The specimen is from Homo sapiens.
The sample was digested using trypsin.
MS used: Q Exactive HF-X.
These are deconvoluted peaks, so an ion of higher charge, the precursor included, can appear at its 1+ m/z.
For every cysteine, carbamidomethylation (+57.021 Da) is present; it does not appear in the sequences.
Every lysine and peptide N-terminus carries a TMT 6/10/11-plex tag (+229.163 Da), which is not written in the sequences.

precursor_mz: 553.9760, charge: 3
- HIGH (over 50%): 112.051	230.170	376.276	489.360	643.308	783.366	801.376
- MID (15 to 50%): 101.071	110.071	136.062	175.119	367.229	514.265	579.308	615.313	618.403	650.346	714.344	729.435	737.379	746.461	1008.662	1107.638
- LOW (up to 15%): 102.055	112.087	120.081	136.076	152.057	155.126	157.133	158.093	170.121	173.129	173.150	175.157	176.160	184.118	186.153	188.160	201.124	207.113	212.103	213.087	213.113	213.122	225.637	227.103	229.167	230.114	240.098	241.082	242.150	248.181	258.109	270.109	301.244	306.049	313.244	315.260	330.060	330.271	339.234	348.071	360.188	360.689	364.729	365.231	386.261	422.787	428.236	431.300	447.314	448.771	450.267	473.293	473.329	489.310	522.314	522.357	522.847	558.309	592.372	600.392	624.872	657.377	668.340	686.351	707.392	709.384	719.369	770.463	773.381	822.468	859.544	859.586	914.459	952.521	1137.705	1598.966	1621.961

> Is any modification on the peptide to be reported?
Yes. Modification entry: oxidation on M2.

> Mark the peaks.
| m/z | ion |
|---|---|
| 101.071 | imm. Q |
| 102.055 | imm. E |
| 110.071 | imm. H |
| 173.129 | internal-SL-CO |
| 184.118 | b1^2 |
| 201.124 | internal-SL |
| 230.114 | internal-QE-CO |
| 230.170 | whole tag |
| 240.098 | internal-QE-H2O |
| 242.150 | internal-LQ |
| 258.109 | internal-QE |
| 339.234 | a1 |
| 364.729 | y4-H2O^2 |
| 367.229 | b1 |
| 376.276 | y1 |
| 450.267 | b2-CH4SO |
| 489.360 | y2 |
| 514.265 | b2 |
| 579.308 | b3-CH4SO |
| 600.392 | y3-H2O |
| 615.313 | a3 |
| 618.403 | y3 |
| 643.308 | b3 |
| 650.346 | b4-CH4SO |
| 686.351 | a4 |
| 714.344 | b4 |
| 729.435 | y4-NH3 |
| 737.379 | b5-CH4SO |
| 746.461 | y4 |
| 773.381 | a5 |
| 783.366 | b5-H2O |
| 801.376 | b5 |
| 859.544 | y5 |
| 914.459 | b6 |

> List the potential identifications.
{"HM[Oxidation]EASLQELK": "almost certain"}